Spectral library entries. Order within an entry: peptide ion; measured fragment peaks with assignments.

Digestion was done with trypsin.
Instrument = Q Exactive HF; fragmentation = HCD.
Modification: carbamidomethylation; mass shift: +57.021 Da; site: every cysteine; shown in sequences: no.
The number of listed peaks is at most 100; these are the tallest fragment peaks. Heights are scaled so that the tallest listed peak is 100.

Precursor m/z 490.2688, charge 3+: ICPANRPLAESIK
```
102.0012 = 2,
102.0550 = 6 (imm. E),
110.0716 = 11,
113.0713 = 4,
116.0167 = 4,
119.0493 = 2,
127.0864 = 3,
129.1024 = 32 (y1-H2O),
130.0863 = 33 (y1-NH3),
131.1180 = 64,
133.0430 = 35 (imm. C(cam)),
136.0758 = 43,
141.0654 = 4,
141.1022 = 6,
147.1128 = 47 (y1),
157.1335 = 16,
159.0586 = 2,
160.0757 = 4,
168.1014 = 3,
169.0969 = 4,
173.0926 = 5,
173.1283 = 7,
178.0863 = 12,
181.0959 = 5,
183.1124 = 2,
187.0532 = 4,
201.0867 = 6,
201.1057 = 4,
204.0801 = 20,
209.1030 = 4,
214.1183 = 3,
215.1385 = 3,
216.1331 = 2,
223.1076 = 100,
232.0746 = 15,
234.1455 = 6,
240.0688 = 3,
246.1268 = 15 (a2),
251.1029 = 6,
257.0945 = 14,
260.1965 = 8 (y2),
274.1214 = 22 (b2),
278.1132 = 3,
306.1083 = 2,
321.1756 = 7,
323.1456 = 3,
336.1756 = 4,
336.6778 = 4,
347.2290 = 11 (y3),
360.7116 = 3,
361.1179 = 15,
371.6945 = 2,
372.1969 = 3,
399.2290 = 7 (y11+++),
405.1751 = 7,
420.2434 = 3,
422.2137 = 4,
425.2315 = 6,
439.2385 = 4 (int. PANR),
452.5751 = 2 (y12+++),
459.7412 = 8,
468.7484 = 13,
472.2971 = 3,
473.3156 = 7,
484.2538 = 2,
492.7597 = 2,
493.2603 = 2,
502.2863 = 2,
514.2978 = 4 (y9++),
528.7775 = 5,
534.2897 = 6,
539.7573 = 4,
547.3115 = 2 (y5),
548.7606 = 3,
549.8193 = 7 (y10++),
589.3385 = 3 (y11-H2O++),
589.8345 = 6 (y11-NH3++),
598.3429 = 93 (y11++),
608.2917 = 4,
608.7931 = 5,
649.3773 = 2 (int. PANRPL),
671.3432 = 7,
678.3589 = 14 (y12++),
720.4162 = 4,
742.3845 = 11,
757.4480 = 6 (y7),
821.4563 = 4,
839.4362 = 3,
849.4577 = 11,
855.4717 = 5,
908.4918 = 5,
918.4790 = 11,
919.4694 = 3,
936.4890 = 20,
984.5048 = 4,
1021.5770 = 16,
1049.5763 = 10,
1055.5269 = 3,
1067.5740 = 2,
1098.6191 = 2 (y10)
```
Conf.: very strong

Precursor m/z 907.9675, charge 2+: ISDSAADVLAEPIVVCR
```
120.6371 = 15,
136.0758 = 25,
303.7267 = 14,
335.1505 = 16 (y2),
343.1264 = 28,
345.1432 = 19 (int. DSAA),
424.1466 = 14,
429.5149 = 17,
434.2190 = 21 (y3),
448.0724 = 16,
585.6126 = 16,
743.4218 = 100 (y6),
845.7535 = 17,
872.4576 = 46 (y7),
873.2905 = 17,
943.5042 = 95 (y8),
944.4888 = 17,
951.0726 = 17,
1056.3765 = 18,
1056.5837 = 99 (y9),
1155.6439 = 32 (y10),
1270.6523 = 30,
1341.7190 = 32 (y12),
1412.7654 = 30 (y13),
1561.5217 = 17,
1669.4144 = 17,
1815.2611 = 21
```
Conf.: very strong